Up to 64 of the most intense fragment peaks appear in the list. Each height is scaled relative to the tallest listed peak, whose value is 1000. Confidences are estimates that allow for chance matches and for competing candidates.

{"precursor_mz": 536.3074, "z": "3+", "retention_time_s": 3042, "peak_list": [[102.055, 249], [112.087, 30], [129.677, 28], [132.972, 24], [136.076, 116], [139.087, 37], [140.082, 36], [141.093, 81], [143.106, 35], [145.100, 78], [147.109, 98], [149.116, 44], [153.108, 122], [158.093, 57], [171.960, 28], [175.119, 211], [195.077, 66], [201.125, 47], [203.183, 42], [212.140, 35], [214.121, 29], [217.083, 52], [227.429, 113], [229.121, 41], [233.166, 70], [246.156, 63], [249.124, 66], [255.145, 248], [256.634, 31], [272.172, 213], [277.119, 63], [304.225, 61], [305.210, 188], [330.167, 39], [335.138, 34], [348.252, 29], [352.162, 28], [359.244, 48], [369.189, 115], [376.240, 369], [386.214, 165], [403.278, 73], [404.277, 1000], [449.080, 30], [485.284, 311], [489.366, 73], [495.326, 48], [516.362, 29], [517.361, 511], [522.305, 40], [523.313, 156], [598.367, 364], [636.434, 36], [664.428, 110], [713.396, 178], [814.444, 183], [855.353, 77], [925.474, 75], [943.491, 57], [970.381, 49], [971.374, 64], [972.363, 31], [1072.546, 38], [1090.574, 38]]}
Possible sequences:
1) (itraq8)-VLFETDLVNPR: near certain, 99%
Mods: an iTRAQ 8-plex tag on the N-terminus; Formula: C66[13C]7H119N18[15N]O21; Theoretical neutral mass: 1605.9033 Da; Precursor mass error: -1.8 ppm; Intensity explained: 64%; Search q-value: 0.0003; Neutral mass: 1605.900 Da
Fragment annotation: 175.119 (y1), 272.172 (y2), 386.214 (y3), 485.284 (y4), 598.367 (y5), 713.396 (y6), 814.444 (y7), 943.491 (y8), 404.277 (b1), 517.361 (b2), 664.428 (b3), 158.093 (y1-NH3), 255.145 (y2-NH3), 369.189 (y3-NH3), 925.474 (y8-H2O), 1072.546 (y9-H2O), 489.366 (a2), 636.434 (a3), 201.125 (internal DL-CO), 214.121 (internal VN), 217.083 (internal TD), 229.121 (internal DL), 249.124 (internal FE-CO), 277.119 (internal FE), 330.167 (internal TDL), 102.055 (immonium E), 112.087 (immonium R-NH3)

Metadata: Sample origin: Capra hircus. Experimental condition: strain: Anhui white goat; material: ovary; itraq mix: prepubertal and pubertal ovaries. Enzyme used for proteolysis: trypsin. Acquisition was done on Q Exactive HF.